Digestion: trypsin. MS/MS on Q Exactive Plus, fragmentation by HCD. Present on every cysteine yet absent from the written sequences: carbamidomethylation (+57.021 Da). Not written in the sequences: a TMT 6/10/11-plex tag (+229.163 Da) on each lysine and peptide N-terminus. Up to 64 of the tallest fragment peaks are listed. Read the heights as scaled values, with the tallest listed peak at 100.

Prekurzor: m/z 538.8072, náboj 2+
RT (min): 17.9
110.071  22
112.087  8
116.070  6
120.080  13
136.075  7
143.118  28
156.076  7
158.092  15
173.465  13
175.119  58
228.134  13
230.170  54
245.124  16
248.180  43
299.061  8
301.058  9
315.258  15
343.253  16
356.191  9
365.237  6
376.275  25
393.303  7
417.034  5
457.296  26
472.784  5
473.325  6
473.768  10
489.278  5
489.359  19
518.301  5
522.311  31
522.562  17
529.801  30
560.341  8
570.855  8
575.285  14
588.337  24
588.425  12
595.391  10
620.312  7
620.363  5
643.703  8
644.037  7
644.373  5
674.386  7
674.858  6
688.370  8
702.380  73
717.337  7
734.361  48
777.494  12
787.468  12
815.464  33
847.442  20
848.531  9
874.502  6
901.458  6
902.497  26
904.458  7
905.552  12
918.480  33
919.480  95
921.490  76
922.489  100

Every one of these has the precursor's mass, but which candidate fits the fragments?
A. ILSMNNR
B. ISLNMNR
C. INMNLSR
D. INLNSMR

C: INMNLSR.

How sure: 0.99
Matched peaks:
175.119,y(1)
489.278,y(4)
620.312,y(5)
734.361,y(6)
343.253,b(1)
457.296,b(2)
588.337,b(3)
702.380,b(4)
815.464,b(5)
902.497,b(6)
158.092,y(1)-NH3
245.124,y(2)-NH3
717.337,y(6)-NH3
315.258,a(1)
560.341,a(3)
674.386,a(4)
787.468,a(5)
874.502,a(6)
529.801,prec-H2O 2+
112.087,imm R-NH3
230.170,cleaved tag